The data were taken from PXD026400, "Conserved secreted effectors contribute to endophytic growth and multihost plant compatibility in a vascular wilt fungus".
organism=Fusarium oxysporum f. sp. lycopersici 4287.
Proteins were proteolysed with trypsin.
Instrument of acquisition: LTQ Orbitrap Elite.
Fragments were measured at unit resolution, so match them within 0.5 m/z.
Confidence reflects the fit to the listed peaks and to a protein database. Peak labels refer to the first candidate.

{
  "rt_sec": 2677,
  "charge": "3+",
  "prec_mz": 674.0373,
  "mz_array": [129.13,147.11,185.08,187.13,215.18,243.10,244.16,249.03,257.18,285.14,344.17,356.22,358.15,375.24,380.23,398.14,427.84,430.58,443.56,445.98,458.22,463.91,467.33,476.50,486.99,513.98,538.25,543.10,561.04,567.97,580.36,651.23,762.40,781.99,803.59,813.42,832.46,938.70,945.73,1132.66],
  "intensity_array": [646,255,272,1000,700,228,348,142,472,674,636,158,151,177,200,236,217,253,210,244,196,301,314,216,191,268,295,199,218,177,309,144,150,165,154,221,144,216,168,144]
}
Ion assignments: y1 147.11 | y3 375.24 | y7 832.46 | y8 945.73 | y13^2 762.40 | b2 285.14 | b3 398.14 | b4^2 249.03 | b8 938.70 | b9^2 538.25 | b11^3 430.58 | y1-H2O 129.13 | y2-H2O 243.10 | y2-NH3 244.16 | y3-NH3 358.15 | b3-H2O 380.23 | a2 257.18
Candidates:
1. HFIVIEQAHLTIDKNNK 99%
Calculated mass: 2019.0902 Da
Precursor mass error: -0.0 ppm
Species: Fusarium oxysporum
Measured neutral mass: 2019.090 Da